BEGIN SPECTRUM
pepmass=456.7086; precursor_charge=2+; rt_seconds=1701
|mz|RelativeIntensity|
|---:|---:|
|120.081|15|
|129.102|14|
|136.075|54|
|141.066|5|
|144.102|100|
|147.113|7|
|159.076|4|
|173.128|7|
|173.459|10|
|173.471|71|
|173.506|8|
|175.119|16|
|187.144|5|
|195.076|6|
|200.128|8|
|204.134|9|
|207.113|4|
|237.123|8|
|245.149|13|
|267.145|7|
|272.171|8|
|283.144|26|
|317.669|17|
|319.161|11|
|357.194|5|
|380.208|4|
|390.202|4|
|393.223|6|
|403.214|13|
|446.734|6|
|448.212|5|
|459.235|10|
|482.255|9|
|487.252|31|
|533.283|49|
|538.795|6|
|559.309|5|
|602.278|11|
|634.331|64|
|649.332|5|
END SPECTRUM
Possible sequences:
* YPFDADGK: probable
PTMs: none
Error: +0.2 ppm
Matched intensity: 17%
Cleavages seen: 4 of 7
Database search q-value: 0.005
Neutral mass: 911.403 Da
Residues whose order the peaks leave open: Y1-D4
Peak identities: 120.081 imm F; 129.102 y1-H2O; 136.075 imm Y; 147.113 y1; 204.134 y2; 319.161 y3; 390.202 y4

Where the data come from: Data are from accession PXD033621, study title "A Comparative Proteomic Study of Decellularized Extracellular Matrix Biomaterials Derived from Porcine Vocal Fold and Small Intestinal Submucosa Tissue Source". Sample species: Sus scrofa. Conditions of this sample: material: vocal fold; treatment: decellularized. Protease: trypsin. What were the spectra measured on? Orbitrap Fusion.